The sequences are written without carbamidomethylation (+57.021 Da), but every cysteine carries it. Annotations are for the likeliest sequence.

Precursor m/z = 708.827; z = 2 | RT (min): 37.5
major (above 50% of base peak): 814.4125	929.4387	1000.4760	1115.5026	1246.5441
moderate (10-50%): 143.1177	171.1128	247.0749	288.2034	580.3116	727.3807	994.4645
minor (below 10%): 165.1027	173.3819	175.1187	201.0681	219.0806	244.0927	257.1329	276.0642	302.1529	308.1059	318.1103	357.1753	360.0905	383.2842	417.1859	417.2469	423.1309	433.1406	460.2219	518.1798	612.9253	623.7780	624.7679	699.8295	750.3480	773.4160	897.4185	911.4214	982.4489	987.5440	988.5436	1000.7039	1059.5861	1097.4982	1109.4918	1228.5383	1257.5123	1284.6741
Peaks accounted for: 175.1187 [y1] | 288.2034 [y2] | 417.2469 [y3] | 580.3116 [y4] | 727.3807 [y5] | 814.4125 [y6] | 929.4387 [y7] | 1000.4760 [y8] | 1115.5026 [y9] | 1246.5441 [y10] | 623.7780 [y10²⁺] | 171.1128 [b2] | 302.1529 [b3] | 417.1859 [b4] | 911.4214 [y7-H2O] | 1097.4982 [y9-H2O] | 1228.5383 [y10-H2O] | 143.1177 [a2] | 699.8295 [prec-H2O²⁺] | 219.0806 [internal MD-CO] | 247.0749 [internal MD] | 318.1103 [internal MDA] | 433.1406 [internal MDAD]
Proposed peptide: GIMDADSFYELR
Confidence: 99%
Elemental formula: C62H93N15O21S
Intensity explained: 84%
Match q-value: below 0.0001
From protein: Putative propionyl-CoA carboxylase beta chain 5 (accD51, A0A0D8FYL5)
Residues: 229-240
Protein's organism: Ferrimicrobium acidiphilum
Order not fixed by the main ion series: G1-I2

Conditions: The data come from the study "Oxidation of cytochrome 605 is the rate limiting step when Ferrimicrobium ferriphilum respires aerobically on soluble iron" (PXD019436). This one is from Ferrimicrobium acidiphilum DSM 19497. The study asks which respiratory proteins let the acidophilic actinobacterium Ferrimicrobium acidiphilum oxidise extracellular ferrous iron, combining in situ absorbance kinetics on intact cells with genomic and proteomic analysis. For the proteome, a single cell pellet was digested and fractionated offline into 12 fractions, each analysed by LC-MS/MS. Sample conditions: strain: DSM 19497; material: cells. The digestion used trypsin. Instrument and fragmentation method: Orbitrap Fusion, HCD.